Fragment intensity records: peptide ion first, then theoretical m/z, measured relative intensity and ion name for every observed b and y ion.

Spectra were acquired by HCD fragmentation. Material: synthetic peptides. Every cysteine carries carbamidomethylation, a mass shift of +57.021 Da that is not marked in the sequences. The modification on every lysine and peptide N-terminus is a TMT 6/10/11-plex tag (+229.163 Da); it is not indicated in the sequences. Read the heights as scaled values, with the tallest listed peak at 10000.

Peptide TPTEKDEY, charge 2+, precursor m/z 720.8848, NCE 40
  [182.081,100] y1
  [331.218,10000] b1
  [508.313,400] b5^2
  [529.318,600] b3
  [555.779,500] y7^2
  [565.827,4600] b6^2
  [630.348,1899] b7^2
  [658.361,1600] b4
  [783.409,2600] y4
  [912.451,1200] y5
  [1013.499,1000] y6
  [1110.552,6602] y7

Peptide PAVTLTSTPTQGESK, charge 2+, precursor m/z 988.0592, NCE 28
  [376.276,2300] y1
  [398.260,4600] b2
  [463.308,4500] y2
  [488.269,100] y7^2
  [497.328,8799] b3
  [592.350,700] y3
  [598.376,5000] b4
  [649.372,2700] y4
  [711.460,4800] b5
  [777.430,1000] y5
  [812.508,3799] b6
  [878.478,400] y6
  [899.540,2200] b7
  [975.531,10000] y7
  [1000.588,4099] b8
  [1076.578,2200] y8
  [1163.611,2600] y9
  [1198.688,300] b10
  [1264.658,3201] y10
  [1326.747,400] b11
  [1377.742,1100] y11
  [1478.790,1899] y12
  [1512.811,600] b13
  [1577.858,400] y13

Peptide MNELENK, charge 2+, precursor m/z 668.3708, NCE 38
  [361.211,6699] b1
  [376.276,6602] y1
  [475.254,3701] b2
  [490.319,9600] y2
  [604.296,10000] b3
  [619.361,3401] y3
  [717.380,5601] b4
  [732.445,4600] y4
  [846.423,7202] b5
  [960.466,1899] b6
  [975.531,5698] y6

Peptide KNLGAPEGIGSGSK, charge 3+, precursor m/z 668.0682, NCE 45
  [294.218,1200] b1^2
  [351.239,4099] b2^2
  [376.276,3101] y1
  [407.781,3701] b3^2
  [436.292,10000] b4^2
  [463.308,2200] y2
  [471.810,4500] b5^2
  [520.329,3899] y3
  [584.858,1899] b7^2
  [587.428,2100] b1
  [607.361,2700] y4
  [613.369,1500] b8^2
  [664.383,7798] y5
  [669.911,100] b9^2
  [698.422,200] b10^2
  [701.471,3101] b2
  [777.467,900] y6
  [814.555,1500] b3
  [834.488,2200] y7
  [871.577,4099] b4
  [942.614,2100] b5
  [963.531,800] y8
  [1060.584,1300] y9
  [1131.621,100] y10
  [1168.709,400] b7
  [1188.642,200] y11
  [1225.730,400] b8

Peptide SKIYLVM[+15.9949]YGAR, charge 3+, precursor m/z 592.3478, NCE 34
  [175.119,5000] y1
  [246.156,300] y2
  [303.178,700] y3
  [317.202,600] b1
  [337.734,2500] b2^2
  [394.276,3601] b3^2
  [466.241,1300] y4
  [475.807,7598] b4^2
  [532.349,10000] b5^2
  [581.884,9502] b6^2
  [613.276,600] y5
  [655.401,2700] b7^2
  [712.345,800] y6
  [736.933,400] b8^2
  [765.444,1500] b9^2
  [800.962,1400] b10^2
  [825.429,1000] y7
  [988.492,400] y8

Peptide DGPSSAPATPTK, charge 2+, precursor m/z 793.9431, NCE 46
  [345.197,10000] b1
  [376.276,6099] y1
  [402.219,4500] b2
  [477.323,1801] y2
  [499.271,1200] b3
  [574.376,8101] y3
  [586.303,3101] b4
  [673.335,5698] b5
  [675.424,1500] y4
  [744.373,3401] b6
  [841.425,600] b7
  [843.514,1400] y6
  [912.462,800] b8
  [914.551,100] y7
  [1013.510,200] b9